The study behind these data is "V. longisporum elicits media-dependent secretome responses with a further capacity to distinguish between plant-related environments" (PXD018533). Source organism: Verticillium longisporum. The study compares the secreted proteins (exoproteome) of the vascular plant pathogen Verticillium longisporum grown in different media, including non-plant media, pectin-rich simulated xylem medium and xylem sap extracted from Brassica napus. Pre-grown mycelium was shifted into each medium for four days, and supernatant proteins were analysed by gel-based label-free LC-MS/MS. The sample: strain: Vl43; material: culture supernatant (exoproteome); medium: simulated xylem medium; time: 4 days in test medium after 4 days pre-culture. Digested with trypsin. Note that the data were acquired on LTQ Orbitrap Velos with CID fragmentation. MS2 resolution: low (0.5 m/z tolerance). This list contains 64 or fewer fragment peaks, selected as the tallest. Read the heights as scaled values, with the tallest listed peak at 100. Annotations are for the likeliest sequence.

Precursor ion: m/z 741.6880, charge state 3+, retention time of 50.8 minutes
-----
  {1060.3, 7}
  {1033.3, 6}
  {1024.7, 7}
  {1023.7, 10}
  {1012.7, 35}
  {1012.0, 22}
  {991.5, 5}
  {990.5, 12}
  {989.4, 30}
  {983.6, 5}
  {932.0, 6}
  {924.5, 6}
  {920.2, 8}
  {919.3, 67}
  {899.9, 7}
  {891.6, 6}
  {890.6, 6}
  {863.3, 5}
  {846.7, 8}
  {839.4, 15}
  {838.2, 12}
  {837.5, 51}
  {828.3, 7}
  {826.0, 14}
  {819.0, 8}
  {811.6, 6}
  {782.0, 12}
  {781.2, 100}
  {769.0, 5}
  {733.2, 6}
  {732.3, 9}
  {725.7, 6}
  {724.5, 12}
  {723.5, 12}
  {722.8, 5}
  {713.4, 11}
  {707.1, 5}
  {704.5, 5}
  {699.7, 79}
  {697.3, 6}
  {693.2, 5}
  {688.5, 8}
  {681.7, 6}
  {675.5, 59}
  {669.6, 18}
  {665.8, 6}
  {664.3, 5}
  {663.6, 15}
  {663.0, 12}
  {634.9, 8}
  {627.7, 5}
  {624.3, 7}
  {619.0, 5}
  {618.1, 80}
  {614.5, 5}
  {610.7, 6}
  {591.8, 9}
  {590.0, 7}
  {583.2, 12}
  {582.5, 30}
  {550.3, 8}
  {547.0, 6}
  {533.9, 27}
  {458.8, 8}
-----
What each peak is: 533.9: y10^2 | 582.5: y11^2 | 618.1: y12^2 | 699.7: y13^2 | 781.2: y14^2 | 837.5: y15^2 | 919.3: y16^2 | 1012.0: y17^2 | 675.5: y17^3 | 550.3: b4 | 989.4: b7 | 990.5: b7 13C
Top candidate: AEWYIYYAPHDDPGGISLR
Estimated confidence: 99%
Runners-up: none found
Modifications: none
Elemental formula: C104H143N25O30
Precursor mass error: -0.5 ppm
Share of listed intensity explained: 57%
Bond coverage: 8 of 18
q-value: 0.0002
Neutral mass: 2222.042 Da